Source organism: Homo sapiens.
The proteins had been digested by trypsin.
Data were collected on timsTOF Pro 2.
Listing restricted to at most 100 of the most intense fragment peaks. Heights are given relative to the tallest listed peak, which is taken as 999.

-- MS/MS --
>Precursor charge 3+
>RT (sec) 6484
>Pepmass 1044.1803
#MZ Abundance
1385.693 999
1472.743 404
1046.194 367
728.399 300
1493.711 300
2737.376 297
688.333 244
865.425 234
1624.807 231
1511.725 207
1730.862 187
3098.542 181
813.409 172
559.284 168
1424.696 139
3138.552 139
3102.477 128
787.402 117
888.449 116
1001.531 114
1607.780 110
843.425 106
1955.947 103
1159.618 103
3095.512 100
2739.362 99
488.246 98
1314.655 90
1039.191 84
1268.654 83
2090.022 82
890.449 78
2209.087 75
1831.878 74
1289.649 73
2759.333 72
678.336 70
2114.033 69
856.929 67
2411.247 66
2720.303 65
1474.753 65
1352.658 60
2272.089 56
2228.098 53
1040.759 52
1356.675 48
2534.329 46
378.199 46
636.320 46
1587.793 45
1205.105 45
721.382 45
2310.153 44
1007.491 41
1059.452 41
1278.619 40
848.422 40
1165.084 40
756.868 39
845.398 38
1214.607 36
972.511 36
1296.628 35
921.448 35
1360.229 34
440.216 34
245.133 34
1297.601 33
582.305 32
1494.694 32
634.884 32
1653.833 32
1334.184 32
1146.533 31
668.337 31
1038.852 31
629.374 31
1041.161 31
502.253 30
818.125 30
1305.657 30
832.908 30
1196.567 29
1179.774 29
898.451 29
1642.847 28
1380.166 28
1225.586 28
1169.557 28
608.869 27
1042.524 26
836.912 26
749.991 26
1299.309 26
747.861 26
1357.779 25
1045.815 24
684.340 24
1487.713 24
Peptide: unidentified